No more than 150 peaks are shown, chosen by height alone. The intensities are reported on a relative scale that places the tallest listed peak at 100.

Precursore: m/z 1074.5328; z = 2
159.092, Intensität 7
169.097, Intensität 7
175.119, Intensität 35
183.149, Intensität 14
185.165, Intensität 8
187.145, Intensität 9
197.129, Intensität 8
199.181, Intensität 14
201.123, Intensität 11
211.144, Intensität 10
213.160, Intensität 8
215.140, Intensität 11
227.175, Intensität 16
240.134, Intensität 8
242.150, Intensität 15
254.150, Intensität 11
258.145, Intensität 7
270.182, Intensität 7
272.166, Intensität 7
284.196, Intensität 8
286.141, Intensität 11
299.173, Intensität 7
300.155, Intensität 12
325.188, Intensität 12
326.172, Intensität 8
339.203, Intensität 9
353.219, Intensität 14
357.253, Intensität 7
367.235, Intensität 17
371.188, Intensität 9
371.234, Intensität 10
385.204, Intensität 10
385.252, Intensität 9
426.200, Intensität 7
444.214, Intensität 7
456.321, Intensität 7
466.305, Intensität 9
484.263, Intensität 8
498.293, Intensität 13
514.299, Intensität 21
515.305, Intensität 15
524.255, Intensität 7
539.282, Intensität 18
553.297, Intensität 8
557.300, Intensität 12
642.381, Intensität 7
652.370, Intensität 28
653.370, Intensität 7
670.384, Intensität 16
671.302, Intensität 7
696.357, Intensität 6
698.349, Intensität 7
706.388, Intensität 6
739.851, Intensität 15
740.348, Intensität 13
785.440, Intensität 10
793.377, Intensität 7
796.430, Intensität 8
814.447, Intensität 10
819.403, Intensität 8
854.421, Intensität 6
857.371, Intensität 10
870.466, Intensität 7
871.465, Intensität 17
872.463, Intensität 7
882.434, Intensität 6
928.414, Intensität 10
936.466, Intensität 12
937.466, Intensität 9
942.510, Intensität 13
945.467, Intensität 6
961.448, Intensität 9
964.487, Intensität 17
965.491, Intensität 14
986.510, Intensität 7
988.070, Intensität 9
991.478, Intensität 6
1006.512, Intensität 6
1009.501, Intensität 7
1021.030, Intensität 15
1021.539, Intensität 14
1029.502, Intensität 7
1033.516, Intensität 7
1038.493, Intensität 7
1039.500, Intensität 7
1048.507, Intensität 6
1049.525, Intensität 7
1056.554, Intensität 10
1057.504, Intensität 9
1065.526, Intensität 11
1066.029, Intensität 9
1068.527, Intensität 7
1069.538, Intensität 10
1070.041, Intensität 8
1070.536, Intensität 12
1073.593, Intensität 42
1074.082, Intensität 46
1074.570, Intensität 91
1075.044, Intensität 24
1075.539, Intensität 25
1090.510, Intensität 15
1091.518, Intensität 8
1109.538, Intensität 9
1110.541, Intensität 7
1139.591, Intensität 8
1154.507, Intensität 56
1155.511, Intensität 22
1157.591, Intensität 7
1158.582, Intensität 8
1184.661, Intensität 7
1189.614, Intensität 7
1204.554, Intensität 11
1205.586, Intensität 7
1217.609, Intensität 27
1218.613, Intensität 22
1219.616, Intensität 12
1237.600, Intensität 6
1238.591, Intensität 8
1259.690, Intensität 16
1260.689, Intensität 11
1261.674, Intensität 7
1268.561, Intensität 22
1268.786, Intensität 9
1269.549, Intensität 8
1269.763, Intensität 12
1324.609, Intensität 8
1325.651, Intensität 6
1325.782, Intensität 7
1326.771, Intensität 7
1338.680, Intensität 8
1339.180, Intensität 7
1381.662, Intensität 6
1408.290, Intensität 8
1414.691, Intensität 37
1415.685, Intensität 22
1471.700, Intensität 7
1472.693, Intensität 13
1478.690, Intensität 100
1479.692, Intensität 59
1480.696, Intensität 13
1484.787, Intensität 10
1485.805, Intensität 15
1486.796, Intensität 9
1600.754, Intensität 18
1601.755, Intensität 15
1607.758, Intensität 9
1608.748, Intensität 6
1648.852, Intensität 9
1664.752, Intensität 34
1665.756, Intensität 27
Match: LLGTVGEPINPEAWM[Oxidation]WYR (0.50); or ILGTVGEPINPEAWM[Oxidation]WYR (0.50)
Leucine and isoleucine cannot be told apart here.
Marked peaks, assuming the first:
y1 175.119
y3 524.255
y4 671.302
y5 857.371
y6 928.414
y8 1154.507
y9 1268.561
y10 1381.662
y11 1478.690
y11^2+ 739.851
y12 1607.758
y13 1664.752
y14^2+ 882.434
y16^2+ 961.448
b2 227.175
b3 284.196
b4 385.252
b7 670.384
y5-CH4SO 793.377
y8-CH4SO 1090.510
y9-CH4SO 1204.554
y11-CH4SO 1414.691
y13-CH4SO 1600.754
y17-NH3^2+ 1009.501
b4-H2O 367.235
b5-H2O 466.305
b7-H2O 652.370
a2 199.181
a4 357.253
a7 642.381
p-H2O^2+ 1065.526
int. GTV-H2O 240.134
int. GTV 258.145
int. VGE 286.141
int. PIN 325.188
int. LGTV 371.234
imm(W) 159.092
b7-H2O 13C 653.370
y11^2+ 13C 740.348
p-H2O^2+ 13C 1066.029
y8-CH4SO 13C 1091.518
y8 13C 1155.511
y9 13C 1269.549
y11-CH4SO 13C 1415.685
y11 13C 1479.692
y11 13C2 1480.696
y13-CH4SO 13C 1601.755
y12 13C 1608.748
y13 13C 1665.756

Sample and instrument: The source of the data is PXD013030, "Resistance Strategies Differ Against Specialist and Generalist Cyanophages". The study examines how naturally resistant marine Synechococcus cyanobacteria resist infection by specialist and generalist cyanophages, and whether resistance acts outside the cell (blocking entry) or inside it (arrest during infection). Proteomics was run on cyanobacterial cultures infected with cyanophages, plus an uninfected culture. Sample details: organism: Synechococcus; treatment: cyanophage infection. Proteins were digested with trypsin. Tandem mass spectra were obtained on Q Exactive by means of HCD fragmentation.